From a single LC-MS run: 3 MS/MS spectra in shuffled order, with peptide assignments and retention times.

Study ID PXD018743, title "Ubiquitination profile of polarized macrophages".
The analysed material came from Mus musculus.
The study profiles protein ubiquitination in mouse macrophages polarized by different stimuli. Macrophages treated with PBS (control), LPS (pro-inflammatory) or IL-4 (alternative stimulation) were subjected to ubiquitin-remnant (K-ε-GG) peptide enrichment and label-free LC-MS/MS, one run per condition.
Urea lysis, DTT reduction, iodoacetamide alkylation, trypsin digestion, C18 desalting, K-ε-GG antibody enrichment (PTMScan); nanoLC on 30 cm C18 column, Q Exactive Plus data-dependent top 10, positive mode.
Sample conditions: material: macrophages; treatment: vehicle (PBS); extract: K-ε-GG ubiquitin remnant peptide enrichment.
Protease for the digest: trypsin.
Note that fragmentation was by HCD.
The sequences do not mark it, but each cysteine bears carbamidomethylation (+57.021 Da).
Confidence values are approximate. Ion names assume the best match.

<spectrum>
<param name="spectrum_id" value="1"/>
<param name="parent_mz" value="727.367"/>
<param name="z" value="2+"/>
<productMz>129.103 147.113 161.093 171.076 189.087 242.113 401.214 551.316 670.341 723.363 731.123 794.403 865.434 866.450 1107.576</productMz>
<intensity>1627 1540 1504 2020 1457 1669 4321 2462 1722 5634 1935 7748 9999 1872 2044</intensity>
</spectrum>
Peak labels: 147.113: y1 +K | 551.316: y5 | 723.363: y7 +GD | 794.403: y8 +A | 865.434: y9 +A | 1107.576: y10 +K(gg) | 189.087: b2 +ST | 129.103: y1-H2O | 171.076: b2-H2O | 242.113: b3-H2O | 161.093: a2 | 401.214: int. ASK(gg)
Possible identities:
#1 STASK(gg)AAGDGFTVK - near certain
RT (min): 32.1

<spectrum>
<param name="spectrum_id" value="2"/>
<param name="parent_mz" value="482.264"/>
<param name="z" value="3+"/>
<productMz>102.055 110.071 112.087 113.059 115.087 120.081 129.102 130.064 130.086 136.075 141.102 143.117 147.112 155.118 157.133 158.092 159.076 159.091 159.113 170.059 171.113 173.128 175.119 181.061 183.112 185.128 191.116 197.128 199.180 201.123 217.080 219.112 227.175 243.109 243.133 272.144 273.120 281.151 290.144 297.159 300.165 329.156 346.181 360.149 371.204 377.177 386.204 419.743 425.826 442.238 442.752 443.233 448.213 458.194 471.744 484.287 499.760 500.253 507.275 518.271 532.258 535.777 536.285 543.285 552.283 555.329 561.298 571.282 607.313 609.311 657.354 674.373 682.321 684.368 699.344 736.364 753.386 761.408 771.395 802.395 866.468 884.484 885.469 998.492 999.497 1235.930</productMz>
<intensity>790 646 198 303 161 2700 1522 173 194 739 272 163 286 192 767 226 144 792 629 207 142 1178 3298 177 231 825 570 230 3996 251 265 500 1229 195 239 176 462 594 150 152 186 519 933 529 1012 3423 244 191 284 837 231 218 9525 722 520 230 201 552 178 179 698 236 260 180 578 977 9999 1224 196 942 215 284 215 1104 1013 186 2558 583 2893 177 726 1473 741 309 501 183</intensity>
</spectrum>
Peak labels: 175.119: y1 +R | 290.144: y2 +D | 377.177: y3 +S | 448.213: y4 +A | 561.298: y5 +L | 281.151: y5^2+ | 674.373: y6 +I | 761.408: y7 +S | 371.204: b2 +K(gg)Q | 442.238: b3 +A | 555.329: b4 +L | 684.368: b5 +E | 771.395: b6 +S | 386.204: b6^2+ | 884.484: b7 +I | 442.752: b7^2+ | 158.092: y1-NH3 | 273.120: y2-NH3 | 360.149: y3-NH3 | 543.285: y5-H2O | 272.144: y5-H2O^2+ | 657.354: y6-NH3 | 753.386: b6-H2O | 866.468: b7-H2O | 157.133: int. AL-CO | 159.076: int. AS | 173.128: int. SI-CO | 183.112: int. SI-H2O | 185.128: int. AL | 199.180: int. IL-CO | 201.123: int. SI | 217.080: int. ES | 227.175: int. IL | 243.133: int. LE | 102.055: imm E | 112.087: imm R-NH3
Possible identities:
#1 K(gg)QALESILASDR - near certain
RT (min): 49.6

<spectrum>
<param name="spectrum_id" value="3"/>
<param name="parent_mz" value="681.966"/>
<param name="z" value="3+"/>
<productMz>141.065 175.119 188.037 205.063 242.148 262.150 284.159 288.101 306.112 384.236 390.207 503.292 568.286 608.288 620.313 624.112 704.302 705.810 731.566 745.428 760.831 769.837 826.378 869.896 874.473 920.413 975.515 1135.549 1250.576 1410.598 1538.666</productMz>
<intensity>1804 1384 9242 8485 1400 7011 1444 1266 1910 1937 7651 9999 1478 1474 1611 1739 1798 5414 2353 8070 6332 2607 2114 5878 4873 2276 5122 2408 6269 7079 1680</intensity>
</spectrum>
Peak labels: 175.119: y1 +R | 262.150: y2 +S | 390.207: y3 +Q | 503.292: y4 +L | 745.428: y5 +K(gg) | 874.473: y6 +E | 975.515: y7 +T | 1135.549: y8 +C | 568.286: y8^2+ | 1250.576: y9 +D | 1410.598: y10 +C | 705.810: y10^2+ | 1538.666: y11 +Q | 769.837: y11^2+ | 826.378: y12^2+ +L | 869.896: y13^2+ +S | 920.413: y14^2+ +T | 205.063: b2 +GM(ox) | 306.112: b3 +T | 760.831: y11-H2O^2+ | 141.065: b2-CH4SO | 288.101: b3-H2O | 242.148: int. LQ
Possible identities:
#1 GM(ox)TSLQCDCTEK(gg)LQSR - near certain
RT (min): 34.2